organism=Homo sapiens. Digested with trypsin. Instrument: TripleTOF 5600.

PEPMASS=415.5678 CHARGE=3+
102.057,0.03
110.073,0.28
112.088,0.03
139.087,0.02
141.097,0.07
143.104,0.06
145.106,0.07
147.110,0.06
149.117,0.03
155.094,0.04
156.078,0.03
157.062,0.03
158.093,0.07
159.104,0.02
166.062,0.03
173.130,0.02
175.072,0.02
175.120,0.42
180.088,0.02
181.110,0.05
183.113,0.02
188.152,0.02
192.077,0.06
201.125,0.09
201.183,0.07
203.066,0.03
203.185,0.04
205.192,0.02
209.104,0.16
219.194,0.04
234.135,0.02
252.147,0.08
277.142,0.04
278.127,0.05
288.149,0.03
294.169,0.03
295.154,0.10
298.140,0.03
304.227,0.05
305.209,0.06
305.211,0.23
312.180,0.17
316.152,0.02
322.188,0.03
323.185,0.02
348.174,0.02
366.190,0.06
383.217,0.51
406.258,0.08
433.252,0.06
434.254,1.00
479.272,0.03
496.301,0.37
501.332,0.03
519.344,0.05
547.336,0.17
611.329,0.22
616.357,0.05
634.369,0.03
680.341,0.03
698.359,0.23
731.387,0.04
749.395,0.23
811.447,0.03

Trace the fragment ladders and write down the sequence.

From precursor m/z 415.5678 and charge 3+, the neutral mass comes to 1243.682 Da.

Series: y; read from: C-terminus; start: water plus a proton (19.018):
y1 175.120: +156.102 = R
y2 312.180: +137.060 = H
y3 383.217: +71.037 = A
y4 496.301: +113.084 = L/I
y5 611.329: +115.028 = D
y6 698.359: +87.030 = S
y7 811.447: +113.088 = L/I
From the last y ion to the whole peptide (MH+): 433.24 = E with the terminal +304.21

b ions: N-terminus first, starting mass one proton (1.007):
b1 434.254: +433.247 = E with the terminal +304.21
b2 547.336: +113.082 = L/I
b3 634.369: +87.033 = S
b4 749.395: +115.026 = D

Match = (+304.21)-ELSDIAHR, mass (calc.) = 1243.683 Da. The mass differences alone cannot distinguish L from I.

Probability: 0.99
Assignments: 175.120 y1 | 312.180 y2 | 383.217 y3 | 496.301 y4 | 611.329 y5 | 698.359 y6 | 811.447 y7 | 434.254 b1 | 547.336 b2 | 634.369 b3 | 749.395 b4 | 158.093 y1-NH3 | 294.169 y2-H2O | 295.154 y2-NH3 | 366.190 y3-NH3 | 479.272 y4-NH3 | 680.341 y6-H2O | 616.357 b3-H2O | 731.387 b4-H2O | 406.258 a1 | 519.344 a2 | 173.130 LS-CO internal | 175.072 SD-CO internal | 181.110 AH-CO internal | 183.113 LS-H2O internal | 201.125 LS internal | 203.066 SD internal | 209.104 AH internal | 298.140 LSD-H2O internal | 316.152 LSD internal | 322.188 IAH internal | 102.057 immonium E | 110.073 immonium H | 112.088 immonium R-NH3 | 305.211 tag ion